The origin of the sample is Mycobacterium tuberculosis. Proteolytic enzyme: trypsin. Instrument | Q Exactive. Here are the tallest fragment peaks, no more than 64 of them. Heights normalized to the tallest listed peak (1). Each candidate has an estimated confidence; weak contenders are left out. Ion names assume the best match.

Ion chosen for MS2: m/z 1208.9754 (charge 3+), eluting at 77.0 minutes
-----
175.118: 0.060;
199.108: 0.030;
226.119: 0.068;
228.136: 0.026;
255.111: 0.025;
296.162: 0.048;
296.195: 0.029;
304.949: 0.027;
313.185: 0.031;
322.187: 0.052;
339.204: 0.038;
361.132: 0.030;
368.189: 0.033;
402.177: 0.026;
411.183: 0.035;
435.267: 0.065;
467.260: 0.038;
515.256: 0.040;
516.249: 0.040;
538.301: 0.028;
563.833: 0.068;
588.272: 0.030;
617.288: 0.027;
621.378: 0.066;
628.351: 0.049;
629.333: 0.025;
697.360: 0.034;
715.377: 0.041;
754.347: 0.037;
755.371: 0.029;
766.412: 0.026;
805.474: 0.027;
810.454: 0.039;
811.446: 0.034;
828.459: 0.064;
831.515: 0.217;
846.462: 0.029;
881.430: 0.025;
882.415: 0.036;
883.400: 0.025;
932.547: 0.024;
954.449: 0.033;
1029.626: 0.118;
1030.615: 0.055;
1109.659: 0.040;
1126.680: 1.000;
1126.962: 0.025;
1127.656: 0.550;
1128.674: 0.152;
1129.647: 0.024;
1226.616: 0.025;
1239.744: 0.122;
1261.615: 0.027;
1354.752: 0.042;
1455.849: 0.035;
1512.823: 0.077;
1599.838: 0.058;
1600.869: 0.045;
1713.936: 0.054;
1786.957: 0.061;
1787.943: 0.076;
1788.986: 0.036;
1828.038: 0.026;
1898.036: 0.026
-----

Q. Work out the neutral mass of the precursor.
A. It comes to 3623.904 Da, via (m/z − 1.00728) × 3.

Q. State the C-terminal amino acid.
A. R = arginine.

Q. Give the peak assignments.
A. 1126.68 is y10 | 831.52 is y7 | 1239.74 is y11 | 1029.63 is y9 | 1512.82 is y14 | 226.12 is PQ internal | 563.83 is y10++ | 621.38 is y5 | 435.27 is y3 | 828.46 is b8-H2O | 175.12 is y1 | 1599.84 is b14 | 1713.94 is y16 | 322.19 is y2 | 628.35 is b6-H2O | 296.16 is PPT internal | 1354.75 is y12 | 515.26 is b5-H2O | 516.25 is b5-NH3 | 467.26 is PQIQ internal | 339.20 is PQI internal | 1455.85 is y13 | 313.19 is IQA internal | 361.13 is SGTD internal | 199.11 is PT internal | 846.46 is b8 | 538.30 is PQIQA internal | 1261.62 is b11 | 1898.04 is y18 | 228.14 is LN internal | 629.33 is b6-NH3 | 932.55 is y8

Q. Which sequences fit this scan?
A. IFNGTITVWNDPQIQALNSGTDLPPTPISVIFR
Probability: 99%
Alternative assignments: none in contention

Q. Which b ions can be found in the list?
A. b8, b11 and b14.